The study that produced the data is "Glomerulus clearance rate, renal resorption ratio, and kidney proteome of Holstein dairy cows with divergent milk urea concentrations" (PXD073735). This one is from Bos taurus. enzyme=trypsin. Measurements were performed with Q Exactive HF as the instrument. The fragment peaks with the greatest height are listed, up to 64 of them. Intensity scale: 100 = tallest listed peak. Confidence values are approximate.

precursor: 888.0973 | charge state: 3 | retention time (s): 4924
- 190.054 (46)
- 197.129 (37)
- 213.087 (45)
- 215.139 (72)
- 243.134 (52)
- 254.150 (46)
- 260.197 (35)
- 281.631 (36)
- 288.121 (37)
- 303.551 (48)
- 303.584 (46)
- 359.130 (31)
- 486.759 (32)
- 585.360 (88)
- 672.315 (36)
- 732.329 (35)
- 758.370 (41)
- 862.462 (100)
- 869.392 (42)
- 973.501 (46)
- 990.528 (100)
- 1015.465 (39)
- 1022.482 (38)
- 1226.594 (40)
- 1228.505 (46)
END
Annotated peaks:
ion	m/z
y2 +IK	260.197
y5 +PDI	585.360
y7 +YN	862.462
y8 +Q	990.528
b2 +EL	243.134
b9	1015.465
y8-NH3	973.501
y8-H2O++	486.759
a2	215.139
internal PD	213.087
internal TAD	288.121
Proposed sequence: ELPTADLM(+15.99)QEWGDAVQYNPDIIK [probable, 90%]
Precursor error: +2.6 ppm | Bonds covered: 6 of 22 | Protein: Complement component C8 beta chain (C8B, F1N102) | Organism: Bos taurus | Order taken from the database: E1-L2, P3-Q9, E10-V15, Y17-N18, P19-I21, I22-K23